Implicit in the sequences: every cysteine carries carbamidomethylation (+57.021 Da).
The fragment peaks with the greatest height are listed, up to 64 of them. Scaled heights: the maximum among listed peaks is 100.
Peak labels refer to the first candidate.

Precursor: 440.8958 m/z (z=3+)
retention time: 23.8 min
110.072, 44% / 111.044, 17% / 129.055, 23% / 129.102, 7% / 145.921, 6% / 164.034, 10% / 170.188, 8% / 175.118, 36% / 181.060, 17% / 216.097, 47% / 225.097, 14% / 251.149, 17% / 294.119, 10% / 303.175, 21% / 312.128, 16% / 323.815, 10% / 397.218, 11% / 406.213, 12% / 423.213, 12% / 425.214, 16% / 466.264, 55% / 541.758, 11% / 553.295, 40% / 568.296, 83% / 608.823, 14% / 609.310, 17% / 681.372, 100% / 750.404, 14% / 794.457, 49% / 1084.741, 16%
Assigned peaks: y1+ +R (175.12), y2+ +Q (303.18), y4+ +QH (568.30), y5+ +I (681.37), y6+ +L (794.46), y7++ +H (466.26), y9++ +SS (553.30), b2+ +SQ (216.10), y3-NH3+ (423.21), internal SH (225.10), internal HL (251.15), internal SSH-H2O (294.12), internal SSH (312.13), internal SSHL (425.21), Imm-H (110.07)
Sequence: SQSSHLIQHQR
Estimated confidence: 0.99
Monoisotopic mass: 1319.6694 Da
Bond coverage: 7 of 10
Order not shown by the fragments: S1-Q2, Q8-H9

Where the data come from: Derived from Homo sapiens. Fragmentation mode: HCD.